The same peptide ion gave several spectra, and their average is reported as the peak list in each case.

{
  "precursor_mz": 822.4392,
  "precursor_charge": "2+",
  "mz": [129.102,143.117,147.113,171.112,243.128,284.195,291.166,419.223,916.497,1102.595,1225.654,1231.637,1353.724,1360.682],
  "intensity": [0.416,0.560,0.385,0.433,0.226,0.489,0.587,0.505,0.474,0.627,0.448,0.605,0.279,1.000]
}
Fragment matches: y1 = 147.11, y3 = 291.17, y4 = 419.22, y8 = 916.50, y10 = 1102.60, y11 = 1231.64, y12 = 1360.68, b2 = 171.11, b3 = 284.20, b11 = 1225.65, b12 = 1353.72, y1-H2O = 129.10, a2 = 143.12
Putative peptide: GLIEESVNRVQQGSK
Est. probability: 99%
Modifications: none
Intensity explained: 97%
Bonds covered: 8 of 14
Protein match: Methyl-accepting chemotaxis protein IV (tap, P07018)
Protein's organism: Escherichia coli

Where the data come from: Organism: Escherichia coli. Spectra were acquired by HCD fragmentation.